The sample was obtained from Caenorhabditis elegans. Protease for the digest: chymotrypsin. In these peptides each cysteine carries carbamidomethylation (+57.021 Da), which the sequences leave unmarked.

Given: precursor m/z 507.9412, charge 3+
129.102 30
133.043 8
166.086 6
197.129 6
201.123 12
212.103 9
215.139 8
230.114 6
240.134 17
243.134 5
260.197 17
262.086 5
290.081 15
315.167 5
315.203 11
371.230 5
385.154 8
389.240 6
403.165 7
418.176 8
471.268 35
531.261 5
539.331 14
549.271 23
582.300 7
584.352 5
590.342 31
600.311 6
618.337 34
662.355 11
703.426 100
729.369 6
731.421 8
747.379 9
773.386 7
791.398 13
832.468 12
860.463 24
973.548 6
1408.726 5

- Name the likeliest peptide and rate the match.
  ARKDFIEICEKL
Match confidence: confident
Competing matches: none in contention

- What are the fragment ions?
  a6 at 703.426, b4 at 471.268, b5 at 618.337, a5 at 590.342, b7 at 860.463, y4 at 549.271, y2 at 260.197, y6 at 791.398, a7 at 832.468, y5 at 662.355, b6 at 731.421, int EIC-H2O at 385.154, imm(C(cam)) at 133.043, int CEK at 418.176, y6-H2O at 773.386, int EIC at 403.165, b8 at 973.548, y3 at 389.240, y4-H2O at 531.261, y3-H2O at 371.230

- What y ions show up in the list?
  y2, y3, y4, y5 and y6.

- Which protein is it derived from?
  arginine kinase (CELE_F32B5.1, O01854), residues 363 to 374 (other genes whose proteins hold it: 1).